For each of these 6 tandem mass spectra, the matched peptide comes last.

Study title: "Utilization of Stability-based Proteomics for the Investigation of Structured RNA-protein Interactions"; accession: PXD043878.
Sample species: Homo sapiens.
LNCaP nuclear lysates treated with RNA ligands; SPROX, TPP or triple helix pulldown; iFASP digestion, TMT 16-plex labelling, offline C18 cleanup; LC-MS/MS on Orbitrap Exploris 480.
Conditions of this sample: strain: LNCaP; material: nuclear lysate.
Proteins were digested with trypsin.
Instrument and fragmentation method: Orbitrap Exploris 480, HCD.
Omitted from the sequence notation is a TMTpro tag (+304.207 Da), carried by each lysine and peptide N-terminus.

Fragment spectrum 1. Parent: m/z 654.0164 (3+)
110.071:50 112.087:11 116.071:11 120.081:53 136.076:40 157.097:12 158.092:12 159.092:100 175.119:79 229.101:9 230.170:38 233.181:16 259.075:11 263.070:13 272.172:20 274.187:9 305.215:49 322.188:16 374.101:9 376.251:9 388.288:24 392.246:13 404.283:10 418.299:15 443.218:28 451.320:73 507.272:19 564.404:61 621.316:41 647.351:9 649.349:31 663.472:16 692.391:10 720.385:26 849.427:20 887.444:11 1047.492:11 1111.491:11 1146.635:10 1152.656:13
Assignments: y1 +K (451.320) | y2 +L (564.404) | y3 +V (663.472) | b1 +S (392.246) | b2 +N(+0.98) (507.272) | b3 +N (621.316) | b4 +V (720.385) | b5 +E (849.427) | b7 +M(+15.99)D (1111.491) | b7-CH4SO (1047.492) | a4 (692.391) | imm(W) (159.092) | whole tag (305.215)
Assignment: SN(+0.98)NVEM(+15.99)DWVLK, probability 95%
Species: Homo sapiens; Order taken from the database: M6-D7

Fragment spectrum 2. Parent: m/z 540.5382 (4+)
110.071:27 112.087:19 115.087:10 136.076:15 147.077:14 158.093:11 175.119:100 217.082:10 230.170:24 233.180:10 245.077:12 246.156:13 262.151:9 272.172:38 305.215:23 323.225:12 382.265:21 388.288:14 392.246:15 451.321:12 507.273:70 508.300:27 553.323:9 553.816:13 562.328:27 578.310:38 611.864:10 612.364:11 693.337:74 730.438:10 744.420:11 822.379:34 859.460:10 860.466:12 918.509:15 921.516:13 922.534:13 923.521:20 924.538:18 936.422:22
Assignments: y1 +R (175.119) | y3 2+ +KR (382.265) | y7 2+ (562.328) | y8 2+ +V (611.864) | b1 +S (392.246) | b2 +D (507.273) | b3 +A (578.310) | b4 +D (693.337) | b5 +E (822.379) | b6 +N (936.422) | y1-NH3 (158.093) | y7-H2O 2+ (553.323) | y7-NH3 2+ (553.816) | int(DE-CO) (217.082) | int(DE) (245.077) | imm(R-NH3) (112.087) | whole tag (305.215) | y8 2+ iso1 (612.364)
Assignment: SDADENVSASDKRR isolated at M+1, probability 99%
Species: Homo sapiens; Order taken from the database: S8-D11, K12-R13

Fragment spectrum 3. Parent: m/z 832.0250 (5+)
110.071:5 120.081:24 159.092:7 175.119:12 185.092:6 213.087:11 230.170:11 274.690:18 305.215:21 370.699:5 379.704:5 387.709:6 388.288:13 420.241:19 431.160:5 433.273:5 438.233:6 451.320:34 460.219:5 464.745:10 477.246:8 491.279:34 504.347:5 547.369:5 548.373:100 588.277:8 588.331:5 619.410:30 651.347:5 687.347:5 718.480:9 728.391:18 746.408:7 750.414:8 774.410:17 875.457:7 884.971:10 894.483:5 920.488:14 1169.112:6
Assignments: y1 +K (451.320) | y2 +P (548.373) | y2 2+ (274.690) | y3 +A (619.410) | y4 +V (718.480) | b1 +D (420.241) | b2 +A (491.279) | b3 +P (588.331) | b4 +W (774.410) | b5 +T (875.457) | b11 2+ (884.971) | b12 2+ +A (920.488) | int(PS) (185.092) | int(PD) (213.087) | int(PDMS) (431.160) | int(PSFGA) (460.219) | int(KA) (504.347) | int(PSFGAQ) (588.277) | imm(F) (120.081) | imm(W) (159.092) | whole tag (305.215)
Assignment: DAPWTASSSEKAPDMSSSEEFPSFGAQVAPK isolated at M+2, probability 90%
Species: Homo sapiens; Order taken from the database: A6-K11, P13-Q27

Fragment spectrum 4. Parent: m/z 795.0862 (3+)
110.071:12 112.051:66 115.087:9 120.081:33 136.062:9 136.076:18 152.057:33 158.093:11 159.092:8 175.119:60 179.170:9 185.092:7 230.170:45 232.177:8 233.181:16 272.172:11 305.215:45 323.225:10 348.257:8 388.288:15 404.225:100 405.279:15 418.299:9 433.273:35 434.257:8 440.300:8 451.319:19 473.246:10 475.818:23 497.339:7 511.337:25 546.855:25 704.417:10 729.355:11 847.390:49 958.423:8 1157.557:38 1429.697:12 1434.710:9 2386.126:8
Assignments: y1 +R (175.119) | y4 +GTA (404.225) | y9 (847.390) | b3 2+ +KAA (440.300) | b4 2+ +A (475.818) | b5 2+ +A (511.337) | b6 2+ +A (546.855) | b8 2+ +WE (704.417) | y1-NH3 (158.093) | y10-H2O (958.423) | imm(W) (159.092) | whole tag (305.215)
Assignment: KAAAAAWEEPSSGN(+0.98)GTAR, probability 90%
Species: Homo sapiens; Order taken from the database: K1-A3, W7-E8, P10-N14, G15-A17

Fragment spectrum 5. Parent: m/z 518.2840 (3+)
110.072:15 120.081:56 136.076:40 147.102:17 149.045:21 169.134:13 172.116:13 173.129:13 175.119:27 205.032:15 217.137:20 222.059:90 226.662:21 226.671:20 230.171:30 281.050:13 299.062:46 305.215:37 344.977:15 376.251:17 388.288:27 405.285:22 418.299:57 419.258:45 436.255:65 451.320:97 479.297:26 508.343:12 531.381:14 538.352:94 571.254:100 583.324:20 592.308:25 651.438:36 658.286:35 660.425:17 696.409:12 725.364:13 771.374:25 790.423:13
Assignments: y1 +K (451.320) | y2 +S (538.352) | y3 +L (651.438) | b1 +M (436.255) | b2 +C(+31.99) (571.254) | b3 +S (658.286) | b4 +L (771.374) | whole tag (305.215)
Assignment: MC(+31.99)SLMLSK, probability 90%
Species: Homo sapiens; Order taken from the database: none

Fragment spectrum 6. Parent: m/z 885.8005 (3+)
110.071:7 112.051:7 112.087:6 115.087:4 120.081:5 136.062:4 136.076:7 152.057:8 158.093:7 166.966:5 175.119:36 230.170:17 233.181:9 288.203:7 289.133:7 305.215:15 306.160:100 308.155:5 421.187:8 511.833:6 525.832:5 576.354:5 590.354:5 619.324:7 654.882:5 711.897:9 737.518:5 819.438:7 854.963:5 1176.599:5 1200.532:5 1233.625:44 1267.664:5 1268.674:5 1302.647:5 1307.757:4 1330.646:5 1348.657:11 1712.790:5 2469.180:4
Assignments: y1 +R (175.119) | y2 +M (306.160) | y3 +D (421.187) | y5 +VV (619.324) | y7 +SI (819.438) | y10 +TQQ (1176.599) | y11 +G (1233.625) | y12 +N(+0.98) (1348.657) | b1 +K (737.518) | b5 2+ (525.832) | b6 2+ +E (590.354) | b7 +Q (1307.757) | b8 2+ +N(+0.98) (711.897) | b11 2+ +GTQ (854.963) | y1-NH3 (158.093) | y2-NH3 (289.133) | y12-H2O (1330.646) | imm(R-NH3) (112.087) | whole tag (305.215)
Assignment: KAGGQEQN(+0.98)GTQQSIVVDMR, probability 99%
Species: Homo sapiens; Order taken from the database: A2-Q5, T10-Q11, S13-I14